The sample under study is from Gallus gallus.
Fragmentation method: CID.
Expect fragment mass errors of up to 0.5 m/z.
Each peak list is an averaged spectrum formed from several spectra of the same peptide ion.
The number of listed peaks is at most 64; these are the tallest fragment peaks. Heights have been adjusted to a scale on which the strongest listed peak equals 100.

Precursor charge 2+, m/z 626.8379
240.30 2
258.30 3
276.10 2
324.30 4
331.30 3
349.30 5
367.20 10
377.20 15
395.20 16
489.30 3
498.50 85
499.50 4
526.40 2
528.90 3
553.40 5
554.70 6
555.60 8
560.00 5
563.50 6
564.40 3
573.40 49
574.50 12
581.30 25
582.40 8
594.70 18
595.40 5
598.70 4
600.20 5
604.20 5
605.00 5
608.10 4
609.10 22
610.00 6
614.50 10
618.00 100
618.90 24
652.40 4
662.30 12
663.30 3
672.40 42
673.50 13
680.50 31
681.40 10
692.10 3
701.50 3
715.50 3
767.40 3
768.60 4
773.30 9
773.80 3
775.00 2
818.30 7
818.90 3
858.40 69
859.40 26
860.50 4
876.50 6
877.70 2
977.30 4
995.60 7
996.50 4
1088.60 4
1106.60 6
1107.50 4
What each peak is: 618.00 precursor-H2O++ | 498.50 y(8)++ | 858.40 y(7) | 573.40 y(5) | 672.40 y(6) | 680.50 b(6) | 859.40 y(7) 13C | 581.30 b(5) | 395.20 b(4) | 377.20 y(3) or b(4)-H2O | 673.50 y(6) 13C | 574.50 y(5) 13C | 662.30 b(6)-H2O | 681.40 b(6) 13C | 367.20 a(4) | 582.40 b(5) 13C | 995.60 y(8) | 876.50 b(8) | 1106.60 b(10) | 1107.50 b(10) 13C | 1088.60 b(10)-H2O | 652.40 a(6) | 996.50 y(8) 13C | 663.30 b(6)-H2O 13C | 276.10 y(2)
Putative IDs:
#1 GSIHWVPVTEK (99%)
Modified residues: none
Explained intensity: 72%